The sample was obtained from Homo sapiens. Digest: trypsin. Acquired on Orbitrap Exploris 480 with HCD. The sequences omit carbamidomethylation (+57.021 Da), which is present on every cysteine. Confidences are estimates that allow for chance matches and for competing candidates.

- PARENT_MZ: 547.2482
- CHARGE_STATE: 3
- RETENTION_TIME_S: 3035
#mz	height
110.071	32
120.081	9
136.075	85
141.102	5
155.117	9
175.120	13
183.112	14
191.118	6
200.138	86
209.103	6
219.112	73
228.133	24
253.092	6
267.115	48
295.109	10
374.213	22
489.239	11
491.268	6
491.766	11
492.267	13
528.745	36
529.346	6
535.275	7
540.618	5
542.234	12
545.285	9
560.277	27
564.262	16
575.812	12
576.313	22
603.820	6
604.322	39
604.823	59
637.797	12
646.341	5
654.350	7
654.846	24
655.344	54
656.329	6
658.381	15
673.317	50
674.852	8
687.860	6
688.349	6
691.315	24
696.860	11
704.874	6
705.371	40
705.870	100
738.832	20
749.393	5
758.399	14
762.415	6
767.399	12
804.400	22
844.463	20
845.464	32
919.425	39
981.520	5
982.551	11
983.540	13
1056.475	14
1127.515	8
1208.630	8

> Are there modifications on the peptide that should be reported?
No, none.

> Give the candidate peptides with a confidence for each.
YMAFAHDLMADAQR, secure

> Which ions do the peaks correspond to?
y_1 = 175.120, y_3 = 374.213, y_4 = 489.239, y_5 = 560.277, y_6 = 691.315, y_7 = 804.400, y_8 = 919.425, y_9 = 1056.475, y_9(2+) = 528.745, y_10 = 1127.515, y_10(2+) = 564.262, y_11(2+) = 637.797, y_12(2+) = 673.317, y_13(2+) = 738.832, b_2 = 295.109, a_2 = 267.115, H immonium = 110.071, F immonium = 120.081, Y immonium = 136.075

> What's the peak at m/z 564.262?
What appears at m/z 564.262 is y_10(2+), namely the last 10 residues (AHDLMADAQR), charge 2+.

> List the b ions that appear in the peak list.
b2.

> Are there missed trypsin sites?
Zero.

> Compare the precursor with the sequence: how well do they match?
By calculation the m/z is 547.2500, which means an error of -3.4 ppm.